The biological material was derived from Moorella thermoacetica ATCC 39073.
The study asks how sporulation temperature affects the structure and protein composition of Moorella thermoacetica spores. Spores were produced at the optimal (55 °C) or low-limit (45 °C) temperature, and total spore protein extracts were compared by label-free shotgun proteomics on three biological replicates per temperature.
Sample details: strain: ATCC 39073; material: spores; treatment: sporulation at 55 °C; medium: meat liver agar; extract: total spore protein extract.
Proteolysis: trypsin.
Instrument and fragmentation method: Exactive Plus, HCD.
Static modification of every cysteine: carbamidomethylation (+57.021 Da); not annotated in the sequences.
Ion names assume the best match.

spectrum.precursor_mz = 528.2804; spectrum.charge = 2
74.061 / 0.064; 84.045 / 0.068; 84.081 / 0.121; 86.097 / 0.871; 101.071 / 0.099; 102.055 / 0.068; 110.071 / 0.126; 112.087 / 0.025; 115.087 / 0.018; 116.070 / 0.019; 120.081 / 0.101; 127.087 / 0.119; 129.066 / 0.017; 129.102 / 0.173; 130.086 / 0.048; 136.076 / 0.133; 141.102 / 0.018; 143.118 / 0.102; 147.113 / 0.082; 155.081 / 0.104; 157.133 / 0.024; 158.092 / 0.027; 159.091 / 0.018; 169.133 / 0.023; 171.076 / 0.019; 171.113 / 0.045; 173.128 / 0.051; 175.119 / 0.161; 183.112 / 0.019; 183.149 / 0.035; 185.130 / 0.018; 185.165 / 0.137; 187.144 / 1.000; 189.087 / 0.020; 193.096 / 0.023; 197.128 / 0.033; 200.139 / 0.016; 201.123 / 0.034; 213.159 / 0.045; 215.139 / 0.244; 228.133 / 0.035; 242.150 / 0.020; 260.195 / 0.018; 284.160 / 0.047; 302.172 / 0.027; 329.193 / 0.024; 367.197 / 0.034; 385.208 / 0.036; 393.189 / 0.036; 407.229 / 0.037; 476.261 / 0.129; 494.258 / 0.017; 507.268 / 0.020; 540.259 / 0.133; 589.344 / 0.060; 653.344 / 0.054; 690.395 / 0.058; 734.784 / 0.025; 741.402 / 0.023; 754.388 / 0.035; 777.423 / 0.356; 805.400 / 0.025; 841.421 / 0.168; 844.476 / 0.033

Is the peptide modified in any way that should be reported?
Yes. Mods: oxidation on M8.

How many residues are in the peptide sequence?
9 residues in total.

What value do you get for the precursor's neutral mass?
1054.546 Da, which is the difference m/z − 1.00728 multiplied by 2.

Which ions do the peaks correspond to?
a1+: 74.06
immonium L/I: 86.10
immonium R-NH3: 112.09
immonium F: 120.08
y1-NH3+: 158.09
internal ST-H2O: 171.08
internal LS-CO: 173.13
y1+: 175.12
internal LS-H2O: 183.11
a2+: 187.14
internal ST: 189.09
b2-H2O+: 197.13
internal LS: 201.12
b2+: 215.14
b3-H2O+: 284.16
b3+: 302.17
y3-CH4SO+: 329.19
b4-H2O+: 385.21
y3+: 393.19
y4-CH4SO+: 476.26
y4+: 540.26
y5-CH4SO+: 589.34
y5+: 653.34
y6-CH4SO+: 690.40
y6+: 754.39
y7-CH4SO+: 777.42
y7+: 841.42

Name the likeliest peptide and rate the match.
TLSTIFAM[+15.9949]R
Assignment confidence: very high

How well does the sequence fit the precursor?
theoretical_mz=528.2813; error=-1.8 ppm.

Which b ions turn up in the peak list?
b2 and b3.

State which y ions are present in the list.
y1, y3, y4, y5, y6 and y7.